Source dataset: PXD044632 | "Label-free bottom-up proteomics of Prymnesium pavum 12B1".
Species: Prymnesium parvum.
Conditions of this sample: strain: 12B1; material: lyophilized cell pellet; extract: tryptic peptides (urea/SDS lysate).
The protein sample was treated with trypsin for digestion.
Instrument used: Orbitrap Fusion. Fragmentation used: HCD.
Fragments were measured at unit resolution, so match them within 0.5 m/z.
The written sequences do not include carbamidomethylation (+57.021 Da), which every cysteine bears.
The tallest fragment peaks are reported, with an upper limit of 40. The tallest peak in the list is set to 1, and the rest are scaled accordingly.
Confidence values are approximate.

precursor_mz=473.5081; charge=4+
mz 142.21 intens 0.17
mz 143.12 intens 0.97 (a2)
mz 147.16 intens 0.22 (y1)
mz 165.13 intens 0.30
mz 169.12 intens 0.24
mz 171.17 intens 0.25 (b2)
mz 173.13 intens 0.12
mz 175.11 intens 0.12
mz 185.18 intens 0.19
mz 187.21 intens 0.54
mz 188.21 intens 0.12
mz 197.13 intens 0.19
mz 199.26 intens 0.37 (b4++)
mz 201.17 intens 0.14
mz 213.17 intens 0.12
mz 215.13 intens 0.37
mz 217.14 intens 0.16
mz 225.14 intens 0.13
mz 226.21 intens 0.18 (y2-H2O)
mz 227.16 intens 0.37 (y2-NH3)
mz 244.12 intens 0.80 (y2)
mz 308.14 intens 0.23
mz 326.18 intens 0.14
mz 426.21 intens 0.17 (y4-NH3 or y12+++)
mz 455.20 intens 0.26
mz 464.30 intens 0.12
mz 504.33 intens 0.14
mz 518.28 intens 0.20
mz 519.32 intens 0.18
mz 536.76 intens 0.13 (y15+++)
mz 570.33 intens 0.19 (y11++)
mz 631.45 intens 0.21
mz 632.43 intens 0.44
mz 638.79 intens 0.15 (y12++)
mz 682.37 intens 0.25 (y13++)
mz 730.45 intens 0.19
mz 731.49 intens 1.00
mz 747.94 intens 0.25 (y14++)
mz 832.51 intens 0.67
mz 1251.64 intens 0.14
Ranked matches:
1. AVILMSHLGRPDGTAQPK, very likely, 90%
Elemental formula: C82H139N25O24S
Calculated mass: 1890.0146 Da
Precursor mass error: -5.9 ppm
Backbone bonds with an ion: 8 of 17
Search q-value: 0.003
Source protein: Phosphoglycerate kinase (AB1Y20_015805, A0AB34K1V0)
Species: Prymnesium parvum
Measured neutral mass: 1890.003 Da
Order not shown by the fragments: A1-V2, L8-Q16